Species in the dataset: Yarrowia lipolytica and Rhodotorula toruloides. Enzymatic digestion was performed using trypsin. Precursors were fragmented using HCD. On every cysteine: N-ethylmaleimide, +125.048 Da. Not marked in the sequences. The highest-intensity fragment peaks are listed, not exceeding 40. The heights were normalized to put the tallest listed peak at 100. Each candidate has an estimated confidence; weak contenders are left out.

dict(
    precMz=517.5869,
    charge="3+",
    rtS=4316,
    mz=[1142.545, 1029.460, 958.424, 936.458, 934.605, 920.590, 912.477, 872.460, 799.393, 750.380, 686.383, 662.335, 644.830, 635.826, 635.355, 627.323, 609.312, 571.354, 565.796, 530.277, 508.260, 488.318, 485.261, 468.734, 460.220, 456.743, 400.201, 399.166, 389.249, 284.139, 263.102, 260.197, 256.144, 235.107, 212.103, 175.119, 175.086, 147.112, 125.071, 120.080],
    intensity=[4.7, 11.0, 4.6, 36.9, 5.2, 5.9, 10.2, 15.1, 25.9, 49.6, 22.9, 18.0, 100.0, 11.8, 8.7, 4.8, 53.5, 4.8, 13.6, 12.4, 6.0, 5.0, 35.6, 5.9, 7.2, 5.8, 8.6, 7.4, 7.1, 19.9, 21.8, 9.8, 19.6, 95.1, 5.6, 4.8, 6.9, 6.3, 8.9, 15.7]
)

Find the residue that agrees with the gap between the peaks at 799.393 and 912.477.
Taking the difference yields 113.084, in agreement with leucine or isoleucine (L/I), residue mass 113.084.

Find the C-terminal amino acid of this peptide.
K, lysine.

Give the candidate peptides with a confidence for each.
1. DFASAFLHGSEELK | 0.99

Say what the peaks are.
  120.080 immonium F
  147.112 y1
  235.107 a2
  260.197 y2
  263.102 b2
  400.201 y7(2+)
  456.743 y8(2+)
  530.277 y9(2+)
  565.796 y10(2+)
  609.312 y11(2+)
  635.826 y12-H2O(2+)
  644.830 y12(2+)
  662.335 y6
  799.393 y7
  912.477 y8